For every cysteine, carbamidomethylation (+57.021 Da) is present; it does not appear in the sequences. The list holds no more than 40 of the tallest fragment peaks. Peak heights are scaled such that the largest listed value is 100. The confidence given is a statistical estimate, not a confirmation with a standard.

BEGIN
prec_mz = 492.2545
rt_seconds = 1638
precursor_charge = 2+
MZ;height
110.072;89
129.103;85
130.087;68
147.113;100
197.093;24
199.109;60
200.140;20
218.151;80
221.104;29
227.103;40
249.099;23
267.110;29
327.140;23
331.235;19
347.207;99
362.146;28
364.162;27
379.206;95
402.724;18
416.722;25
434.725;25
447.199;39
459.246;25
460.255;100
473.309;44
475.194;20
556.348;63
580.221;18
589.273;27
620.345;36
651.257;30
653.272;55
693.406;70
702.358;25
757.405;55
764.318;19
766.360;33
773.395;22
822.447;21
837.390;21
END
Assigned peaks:
110.07 imm H
129.10 y1-H2O
130.09 y1-NH3
147.11 y1
199.11 a2
200.14 y2-H2O
218.15 y2
227.10 b2
249.10 int EH-H2O
267.11 int EH
327.14 b6++
331.24 y3
347.21 y7-CH4SO++
364.16 b3
379.21 y7++
434.73 y8-H2O++
447.20 b4-CH4SO
460.26 p-CH4SO++
473.31 y5
556.35 y6-CH4SO
589.27 b6-CH4SO
620.35 y6
653.27 b6
693.41 y7-CH4SO
702.36 b7-CH4SO
757.41 y7
766.36 b7
773.40 b8-CH4SO
822.45 y8-CH4SO
837.39 b8
Best hit: PEHM[+15.9949]AALAK
Match probability: 99%
Other contenders: none
Mods: oxidation on M4
Elemental formula: C42H70N12O13S
Calculated monoisotopic mass: 982.4906 Da
Explained intensity: 86%
Bond coverage: 6 of 8
Source protein: C-Jun-amino-terminal kinase-interacting protein 1 (MAPK8IP1, Q9UQF2)
Taxon: Homo sapiens
Neutral mass: 982.494 Da

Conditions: This one is from Homo sapiens. The fragments were produced by HCD.